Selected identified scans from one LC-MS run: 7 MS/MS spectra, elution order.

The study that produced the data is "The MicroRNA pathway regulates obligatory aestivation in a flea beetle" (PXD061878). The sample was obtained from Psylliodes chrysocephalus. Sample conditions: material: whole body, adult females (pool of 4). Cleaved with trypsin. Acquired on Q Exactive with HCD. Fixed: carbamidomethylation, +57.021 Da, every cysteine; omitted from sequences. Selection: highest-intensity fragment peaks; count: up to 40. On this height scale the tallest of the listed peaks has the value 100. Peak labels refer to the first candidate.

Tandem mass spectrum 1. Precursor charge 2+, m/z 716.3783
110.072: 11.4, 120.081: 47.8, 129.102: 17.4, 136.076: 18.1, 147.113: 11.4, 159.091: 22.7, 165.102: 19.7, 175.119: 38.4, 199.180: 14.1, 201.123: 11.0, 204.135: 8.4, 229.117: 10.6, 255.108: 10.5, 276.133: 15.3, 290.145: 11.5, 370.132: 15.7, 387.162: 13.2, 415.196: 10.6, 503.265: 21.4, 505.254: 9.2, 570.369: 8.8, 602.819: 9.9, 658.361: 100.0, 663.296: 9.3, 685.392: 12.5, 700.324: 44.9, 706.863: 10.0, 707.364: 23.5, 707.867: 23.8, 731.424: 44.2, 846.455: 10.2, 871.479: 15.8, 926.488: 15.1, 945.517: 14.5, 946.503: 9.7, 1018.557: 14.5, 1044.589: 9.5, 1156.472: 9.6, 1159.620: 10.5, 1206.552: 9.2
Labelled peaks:
- y1 +R, 175.12
- y4 +MAQ, 505.25
- y6 +II, 731.42
- y7 +D, 846.46
- y8 +V, 945.52
- y9 +V, 1044.59
- y10 +D, 1159.62
- y11(2+) +R, 658.36
- b3 +DRD, 387.16
- b6 +VVD, 700.32
- b8 +II, 926.49
- b2-NH3, 255.11
- b3-NH3, 370.13
- precursor-H2O(2+), 706.86
- precursor-NH3(2+), 707.36
- int DI-CO, 201.12
- int DI, 229.12
- precursor-NH3(2+)+i, 707.87
Putative peptide: DRDVVDIIMAQR as its M+1 isotope (confidence 0.99)
Bonds covered: 8 of 11; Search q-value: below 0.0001; Precursor neutral mass: 1430.742 Da (M+1 peak); Residues the ladder does not order: M9-Q11

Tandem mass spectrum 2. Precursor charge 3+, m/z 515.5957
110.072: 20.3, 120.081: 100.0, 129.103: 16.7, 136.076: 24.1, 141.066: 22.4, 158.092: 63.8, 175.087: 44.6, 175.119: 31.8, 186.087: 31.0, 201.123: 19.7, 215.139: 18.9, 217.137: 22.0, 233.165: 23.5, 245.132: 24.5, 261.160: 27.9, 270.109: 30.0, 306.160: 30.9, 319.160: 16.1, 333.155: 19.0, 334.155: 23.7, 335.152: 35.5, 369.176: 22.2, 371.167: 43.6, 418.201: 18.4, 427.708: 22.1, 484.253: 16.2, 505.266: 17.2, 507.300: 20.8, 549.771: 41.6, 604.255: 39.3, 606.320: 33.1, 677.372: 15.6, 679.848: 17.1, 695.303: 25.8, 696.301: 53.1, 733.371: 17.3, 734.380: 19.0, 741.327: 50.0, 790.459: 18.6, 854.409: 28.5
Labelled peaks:
- y1 +R, 175.12
- y3 +QD, 418.20
- y6 +HAD, 741.33
- y6(2+), 371.17
- y7 +L, 854.41
- y7(2+), 427.71
- y8(2+) +L, 484.25
- y9(2+) +M, 549.77
- y10(2+) +L, 606.32
- y11(2+) +F, 679.85
- b2 +NA, 186.09
- b3 +F, 333.16
- a2, 158.09
- int LM-CO, 217.14
- int FL-CO, 233.17
- int LM, 245.13
- int FL, 261.16
- imm(H), 110.07
- imm(F), 120.08
Putative peptide: NAFLMLLHADQDR as its M+1 isotope (confidence 0.99)
Bonds covered: 8 of 12; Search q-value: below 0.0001; Precursor neutral mass: 1543.765 Da (M+1 peak); Residues the ladder does not order: N1-A2, H8-D10, Q11-D12

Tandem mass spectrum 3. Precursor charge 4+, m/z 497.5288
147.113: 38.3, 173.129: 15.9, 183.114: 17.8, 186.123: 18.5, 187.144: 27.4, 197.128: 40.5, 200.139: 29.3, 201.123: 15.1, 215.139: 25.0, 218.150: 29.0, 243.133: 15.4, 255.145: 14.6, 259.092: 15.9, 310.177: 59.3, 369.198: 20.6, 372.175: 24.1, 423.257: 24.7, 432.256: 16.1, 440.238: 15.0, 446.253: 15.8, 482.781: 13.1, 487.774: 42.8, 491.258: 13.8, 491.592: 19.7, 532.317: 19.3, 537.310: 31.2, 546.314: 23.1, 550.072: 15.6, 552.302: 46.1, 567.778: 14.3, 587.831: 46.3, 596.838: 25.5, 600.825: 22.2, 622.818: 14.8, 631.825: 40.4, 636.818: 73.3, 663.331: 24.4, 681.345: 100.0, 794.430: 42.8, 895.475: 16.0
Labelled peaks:
- y1 +K, 147.11
- y2 +Y, 310.18
- y3 +L, 423.26
- y4 +E, 552.30
- y5 +E, 681.35
- y6 +L, 794.43
- y7 +T, 895.48
- b2 +GK, 186.12
- b8(2+), 446.25
- b10(2+) +TV, 546.31
- b11(2+) +T, 596.84
- y5-H2O, 663.33
- b9-H2O(2+), 487.77
- b10-H2O(2+), 537.31
- b11-H2O(2+), 587.83
- int TV-CO, 173.13
- int TV-H2O, 183.11
- int LT-CO, 187.14
- int LT-H2O, 197.13
- int TV, 201.12
- int LT, 215.14
- int LE, 243.13
- int EE, 259.09
- int LEE, 372.18
Putative peptide: GKDVIHQLTVTLEELYK as its M+1 isotope (confidence 0.99)
Bonds covered: 9 of 16; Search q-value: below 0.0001; Precursor neutral mass: 1986.086 Da (M+1 peak); Residues the ladder does not order: G1-K2, D3-L8, T9-V10

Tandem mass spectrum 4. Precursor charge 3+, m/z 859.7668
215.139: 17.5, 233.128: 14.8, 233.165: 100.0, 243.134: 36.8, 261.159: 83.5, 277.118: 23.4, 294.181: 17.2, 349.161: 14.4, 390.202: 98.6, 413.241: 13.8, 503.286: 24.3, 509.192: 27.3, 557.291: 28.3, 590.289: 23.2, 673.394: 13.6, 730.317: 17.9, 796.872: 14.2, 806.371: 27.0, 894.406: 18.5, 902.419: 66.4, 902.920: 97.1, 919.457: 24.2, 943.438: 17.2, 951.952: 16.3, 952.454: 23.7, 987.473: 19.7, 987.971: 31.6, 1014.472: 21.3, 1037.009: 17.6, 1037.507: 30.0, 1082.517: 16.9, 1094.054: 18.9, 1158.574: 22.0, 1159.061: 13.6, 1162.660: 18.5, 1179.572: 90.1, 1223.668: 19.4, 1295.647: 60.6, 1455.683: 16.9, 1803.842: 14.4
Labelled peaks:
- y2 +FK, 294.18
- y5 +CEF, 730.32
- y7 +NV, 943.44
- y8 +A, 1014.47
- y11 +PAL, 1295.65
- y12 +C, 1455.68
- y13(2+) +H, 796.87
- y15 +PN, 1803.84
- y15(2+), 902.42
- y16(2+) +V, 951.95
- y17(2+) +A, 987.47
- y18(2+) +V, 1037.01
- b2 +LF, 261.16
- b3 +E, 390.20
- b4 +L, 503.29
- b6 +VA, 673.39
- a2, 233.17
- int EL-CO, 215.14
- int EL, 243.13
- int FE, 277.12
- int PNH, 349.16
- int ELVA, 413.24
- int PNHC, 509.19
- y15(2+)+i, 902.92
- y16(2+)+i, 952.45
- y17(2+)+i, 987.97
- y18(2+)+i, 1037.51
Putative peptide: LFELVAVPNHCPALANVCEFFK as its M+2 isotope (confidence 0.99)
Bonds covered: 13 of 21; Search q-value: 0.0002; Precursor neutral mass: 2576.279 Da (M+2 peak); Residues the ladder does not order: L1-F2, P8-N9, P12-L14, N16-V17, C18-F20, F21-K22

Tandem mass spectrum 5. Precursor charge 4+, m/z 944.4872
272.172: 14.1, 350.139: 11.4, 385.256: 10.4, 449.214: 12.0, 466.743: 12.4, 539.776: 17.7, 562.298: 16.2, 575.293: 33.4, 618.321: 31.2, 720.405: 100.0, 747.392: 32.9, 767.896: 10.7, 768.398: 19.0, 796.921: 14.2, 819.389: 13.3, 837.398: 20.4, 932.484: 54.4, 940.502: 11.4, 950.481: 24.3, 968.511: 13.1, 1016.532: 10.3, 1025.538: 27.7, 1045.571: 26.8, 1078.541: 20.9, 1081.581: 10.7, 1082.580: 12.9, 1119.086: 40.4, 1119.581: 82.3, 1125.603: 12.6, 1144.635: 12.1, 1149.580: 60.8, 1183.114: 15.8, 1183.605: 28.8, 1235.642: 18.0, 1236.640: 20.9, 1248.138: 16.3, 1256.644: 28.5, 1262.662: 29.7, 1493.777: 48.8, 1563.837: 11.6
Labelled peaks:
- y6, 720.41
- y8 +PD, 932.48
- y8(2+), 466.74
- y9 +L, 1045.57
- y10 +V, 1144.64
- y13 +PDH, 1493.78
- y13(2+), 747.39
- y14(2+) +V, 796.92
- y17(2+) +TEL, 968.51
- y18(2+) +N, 1025.54
- y20(2+) +SL, 1125.60
- y21(2+) +D, 1183.11
- y22(2+) +F, 1256.64
- b7, 837.40
- b8 +L, 950.48
- b9 +Q, 1078.54
- b9(2+), 539.78
- b10 +A, 1149.58
- b10(2+), 575.29
- b11 +I, 1262.66
- y18-H2O(2+), 1016.53
- y22-NH3(2+), 1248.14
- b7-H2O, 819.39
- int VPDH, 449.21
- int PDHVL, 562.30
- y21(2+)+i, 1183.61
Putative peptide: KLYDDTTLQAIFDSLNTELVPDHVLPDPSITFR as its M+1 isotope (confidence 0.90)
Bonds covered: 15 of 32; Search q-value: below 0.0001; Precursor neutral mass: 3773.920 Da (M+1 peak); Residues the ladder does not order: K1-T7, S14-L15, T17-L19, P21-H23, P26-D27, P28-R33

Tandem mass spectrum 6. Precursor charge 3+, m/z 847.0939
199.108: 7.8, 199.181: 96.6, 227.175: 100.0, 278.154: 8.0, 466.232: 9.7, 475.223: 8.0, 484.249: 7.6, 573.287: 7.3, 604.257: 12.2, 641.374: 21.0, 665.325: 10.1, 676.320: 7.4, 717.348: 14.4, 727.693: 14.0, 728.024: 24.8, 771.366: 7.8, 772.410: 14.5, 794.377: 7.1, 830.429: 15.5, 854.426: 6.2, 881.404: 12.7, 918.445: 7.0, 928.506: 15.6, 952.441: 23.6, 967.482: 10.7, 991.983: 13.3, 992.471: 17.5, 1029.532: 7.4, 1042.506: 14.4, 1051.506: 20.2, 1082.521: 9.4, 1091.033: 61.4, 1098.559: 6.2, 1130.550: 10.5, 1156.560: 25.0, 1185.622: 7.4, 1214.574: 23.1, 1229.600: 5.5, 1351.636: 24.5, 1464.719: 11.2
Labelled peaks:
- y2 +MK, 278.15
- y4 +ST, 466.23
- y6 +AQ, 665.33
- y7 +E, 794.38
- y8 +S, 881.40
- y9 +A, 952.44
- y10 +V, 1051.51
- y11 +Y, 1214.57
- y12 +H, 1351.64
- y12(2+), 676.32
- y13 +I, 1464.72
- y16(2+) +EEI, 918.45
- y17(2+) +F, 991.98
- y18(2+) +T, 1042.51
- y19(2+) +P, 1091.03
- y19(3+), 727.69
- y20(2+) +M, 1156.56
- y20(3+), 771.37
- b2 +II, 227.18
- y19-NH3(2+), 1082.52
- a2, 199.18
- int PT, 199.11
- int PTFE, 475.22
- int PTFEEI, 717.35
- y19(3+)+i, 728.02
Putative peptide: IIMPTFEEIIHYVASEAQSTMK as its M+1 isotope (confidence 0.99)
Bonds covered: 15 of 21; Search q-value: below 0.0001; Precursor neutral mass: 2538.260 Da (M+1 peak); Residues the ladder does not order: E7-I9, A17-Q18, S19-T20, M21-K22

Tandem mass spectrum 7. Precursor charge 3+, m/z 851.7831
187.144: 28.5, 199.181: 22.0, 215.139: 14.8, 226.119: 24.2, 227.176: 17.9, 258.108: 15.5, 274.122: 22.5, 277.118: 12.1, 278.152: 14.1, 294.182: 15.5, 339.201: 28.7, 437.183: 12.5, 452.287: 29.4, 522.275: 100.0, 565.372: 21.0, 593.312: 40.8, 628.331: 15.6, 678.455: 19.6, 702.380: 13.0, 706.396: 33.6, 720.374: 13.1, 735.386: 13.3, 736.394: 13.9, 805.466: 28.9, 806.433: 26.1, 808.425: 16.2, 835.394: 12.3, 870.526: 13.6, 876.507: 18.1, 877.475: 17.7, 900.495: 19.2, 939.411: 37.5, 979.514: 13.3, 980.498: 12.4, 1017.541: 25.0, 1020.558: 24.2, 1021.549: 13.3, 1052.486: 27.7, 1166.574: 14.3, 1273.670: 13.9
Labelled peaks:
- y2 +FK, 294.18
- y4 +PM, 522.28
- y5 +A, 593.31
- y6 +L, 706.40
- y7 +V, 805.47
- y8 +A, 876.51
- y10 +GS, 1020.56
- b2 +IL, 227.18
- b4 +PQ, 452.29
- b5 +L, 565.37
- b6 +I, 678.46
- a2, 199.18
- int IT-CO, 187.14
- int IT, 215.14
- int PQ, 226.12
- int FE, 277.12
- int LPQ, 339.20
Putative peptide: ILPQLITAFEYGDAGSAVLAPMFK as its M+1 isotope (confidence 0.90)
Bonds covered: 11 of 23; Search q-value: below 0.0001; Precursor neutral mass: 2552.327 Da (M+1 peak); Residues the ladder does not order: P3-Q4, T7-A14, G15-S16, P21-M22, F23-K24